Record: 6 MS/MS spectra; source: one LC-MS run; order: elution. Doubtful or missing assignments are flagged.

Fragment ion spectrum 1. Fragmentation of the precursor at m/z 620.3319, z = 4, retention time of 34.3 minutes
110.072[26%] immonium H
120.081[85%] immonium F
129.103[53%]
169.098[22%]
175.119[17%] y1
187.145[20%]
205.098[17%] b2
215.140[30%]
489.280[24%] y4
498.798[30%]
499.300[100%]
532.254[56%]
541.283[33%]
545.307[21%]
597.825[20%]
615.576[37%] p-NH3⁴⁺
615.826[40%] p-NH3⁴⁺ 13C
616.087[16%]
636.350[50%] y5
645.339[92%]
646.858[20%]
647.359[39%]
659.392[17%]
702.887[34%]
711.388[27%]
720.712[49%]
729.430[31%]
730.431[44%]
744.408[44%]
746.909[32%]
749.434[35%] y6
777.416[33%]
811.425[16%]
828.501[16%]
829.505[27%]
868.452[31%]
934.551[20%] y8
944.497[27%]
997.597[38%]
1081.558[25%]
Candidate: FGIGEKSDHTLEEVGKLFNVTR with an M+2 precursor (0.90)
Cleavages seen: 6 of 21; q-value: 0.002; Source protein: RNA polymerase sigma factor SigA (rpoD, Q72B50); Protein positions: 540-561; Residues whose order the peaks leave open: F1-G2, I3-V14, G15-K16, N19-T21

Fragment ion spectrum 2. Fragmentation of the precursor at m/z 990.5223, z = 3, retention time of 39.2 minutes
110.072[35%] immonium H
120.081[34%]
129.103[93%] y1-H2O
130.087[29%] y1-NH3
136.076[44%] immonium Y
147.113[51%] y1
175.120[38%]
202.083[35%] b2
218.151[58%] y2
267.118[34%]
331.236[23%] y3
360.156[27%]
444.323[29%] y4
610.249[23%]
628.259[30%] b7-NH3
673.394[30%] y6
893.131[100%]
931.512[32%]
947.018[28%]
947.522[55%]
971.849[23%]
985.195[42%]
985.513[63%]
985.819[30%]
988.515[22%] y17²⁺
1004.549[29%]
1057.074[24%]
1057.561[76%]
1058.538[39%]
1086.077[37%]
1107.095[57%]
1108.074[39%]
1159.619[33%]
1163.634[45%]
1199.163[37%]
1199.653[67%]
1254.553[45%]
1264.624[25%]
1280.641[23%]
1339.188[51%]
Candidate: SNDGSLAIVHN(+0.98)GIIENYQELKNDLLAK (0.35) / SNDGSLAIVHNGIIEN(+0.98)YQELKNDLLAK (0.15) / SNDGSLAIVHNGIIENYQELKNDLLAK with an M+1 precursor (0.10) / SNDGSLAIVHNGIIENYQ(+0.98)ELKNDLLAK (0.10)

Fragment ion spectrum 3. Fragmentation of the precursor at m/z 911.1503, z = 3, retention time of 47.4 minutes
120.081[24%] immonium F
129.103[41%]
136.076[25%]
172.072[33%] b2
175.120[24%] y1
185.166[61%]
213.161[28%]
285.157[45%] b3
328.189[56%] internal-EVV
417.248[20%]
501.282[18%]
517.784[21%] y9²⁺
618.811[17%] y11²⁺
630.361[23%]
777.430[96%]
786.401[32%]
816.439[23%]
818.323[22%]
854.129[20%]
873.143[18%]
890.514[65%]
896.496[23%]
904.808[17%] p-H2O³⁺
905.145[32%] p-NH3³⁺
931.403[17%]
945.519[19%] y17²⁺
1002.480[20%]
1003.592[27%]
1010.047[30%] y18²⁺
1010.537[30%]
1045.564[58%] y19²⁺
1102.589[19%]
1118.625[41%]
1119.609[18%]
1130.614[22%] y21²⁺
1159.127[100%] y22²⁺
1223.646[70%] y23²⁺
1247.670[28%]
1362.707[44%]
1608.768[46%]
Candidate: NGLEGGLAEVVKVLDSDGRPTPFFGR with an M+1 precursor (0.90)
Cleavages seen: 10 of 25; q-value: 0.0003; Source protein: cytochrome-c3 hydrogenase (hysB, Q72AS4); Protein positions: 214-239; Residues whose order the peaks leave open: N1-G2, G6-L7, V10-D15, S16-D17, G18-G25

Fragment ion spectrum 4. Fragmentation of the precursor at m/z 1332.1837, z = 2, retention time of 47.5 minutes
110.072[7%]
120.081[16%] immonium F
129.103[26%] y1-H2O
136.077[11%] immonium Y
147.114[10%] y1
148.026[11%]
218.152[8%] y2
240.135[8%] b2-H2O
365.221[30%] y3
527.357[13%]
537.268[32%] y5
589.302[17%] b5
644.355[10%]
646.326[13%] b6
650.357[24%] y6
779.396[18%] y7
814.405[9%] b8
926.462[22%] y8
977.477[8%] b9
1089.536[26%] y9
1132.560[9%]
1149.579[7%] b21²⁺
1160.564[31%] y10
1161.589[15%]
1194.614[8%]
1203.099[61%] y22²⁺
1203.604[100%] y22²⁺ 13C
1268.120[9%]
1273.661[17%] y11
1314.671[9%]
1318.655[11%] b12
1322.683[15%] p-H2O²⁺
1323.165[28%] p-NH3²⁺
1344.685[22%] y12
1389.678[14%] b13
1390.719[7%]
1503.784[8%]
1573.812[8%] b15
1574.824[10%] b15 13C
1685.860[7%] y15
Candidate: KEPSFGPAYNNLALAYFELGDFAK with an M+1 precursor (0.99)
Cleavages seen: 16 of 23; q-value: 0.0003; Source protein: TPR domain protein (DVU_3272, Q726A1); Protein positions: 157-180; Residues whose order the peaks leave open: K1-E2, P3-F5, P7-A8, N10-L12, G20-D21

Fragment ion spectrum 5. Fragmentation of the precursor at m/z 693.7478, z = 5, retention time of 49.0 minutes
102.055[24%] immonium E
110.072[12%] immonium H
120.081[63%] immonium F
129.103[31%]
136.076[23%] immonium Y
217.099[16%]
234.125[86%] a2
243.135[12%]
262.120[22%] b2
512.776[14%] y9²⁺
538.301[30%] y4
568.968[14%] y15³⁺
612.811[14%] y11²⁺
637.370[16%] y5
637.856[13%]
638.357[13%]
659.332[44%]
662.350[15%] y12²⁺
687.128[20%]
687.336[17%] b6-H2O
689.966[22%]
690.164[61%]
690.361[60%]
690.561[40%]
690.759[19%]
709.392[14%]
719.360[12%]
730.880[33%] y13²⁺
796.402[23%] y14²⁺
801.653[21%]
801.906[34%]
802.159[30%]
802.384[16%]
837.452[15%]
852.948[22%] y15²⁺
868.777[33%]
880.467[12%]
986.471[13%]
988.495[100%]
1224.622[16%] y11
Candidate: NFGSWLYHEILEP(+15.99)GVLMHVAESGDKVYTVR with an M+2 precursor (0.55) / NFGSW(+15.99)LYHEILEPGVLMHVAESGDKVYTVR with an M+2 precursor (0.20) / NFGSWLYH(+15.99)EILEPGVLMHVAESGDKVYTVR with an M+2 precursor (0.15)
These differ only in where the modification sits.
Source protein: Sulfite reductase, dissimilatory-type subunit beta (dsvB, P45575); Protein positions: 37-66

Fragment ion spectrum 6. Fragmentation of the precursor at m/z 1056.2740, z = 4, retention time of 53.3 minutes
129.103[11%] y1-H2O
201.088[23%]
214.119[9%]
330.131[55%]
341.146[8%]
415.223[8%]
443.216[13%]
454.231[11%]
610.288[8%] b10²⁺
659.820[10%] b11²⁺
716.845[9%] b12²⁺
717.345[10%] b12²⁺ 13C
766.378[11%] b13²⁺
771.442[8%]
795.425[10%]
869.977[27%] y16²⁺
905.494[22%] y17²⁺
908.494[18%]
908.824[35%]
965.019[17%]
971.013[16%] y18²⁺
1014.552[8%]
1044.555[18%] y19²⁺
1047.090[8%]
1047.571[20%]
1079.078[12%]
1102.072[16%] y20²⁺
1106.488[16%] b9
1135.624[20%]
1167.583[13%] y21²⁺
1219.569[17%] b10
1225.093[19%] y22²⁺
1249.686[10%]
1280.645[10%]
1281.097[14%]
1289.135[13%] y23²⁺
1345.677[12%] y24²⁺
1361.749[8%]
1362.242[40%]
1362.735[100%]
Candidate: EMTWKDSEVIVNVLQDMDFMAPSTVGLRPIGEENIEK with an M+1 precursor (0.85)
Cleavages seen: 13 of 36; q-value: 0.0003; Source protein: Type 2 DNA topoisomerase 6 subunit B (top6B, Q6LYK2); Protein positions: 441-477; Residues whose order the peaks leave open: E1-V9, P22-K37

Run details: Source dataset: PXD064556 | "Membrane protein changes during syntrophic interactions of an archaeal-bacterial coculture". Species in the dataset: Nitratidesulfovibrio vulgaris str. Hildenborough and Methanococcus maripaludis S2. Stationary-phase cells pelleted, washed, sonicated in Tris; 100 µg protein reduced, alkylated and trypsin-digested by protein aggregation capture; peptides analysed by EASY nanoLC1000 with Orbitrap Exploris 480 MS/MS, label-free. The sample: material: whole cells; medium: CCMA medium, anaerobic, 37 °C; time: stationary phase. Protease for the digest: trypsin. Peptides were fragmented with HCD and the spectra were recorded on Orbitrap Exploris 480.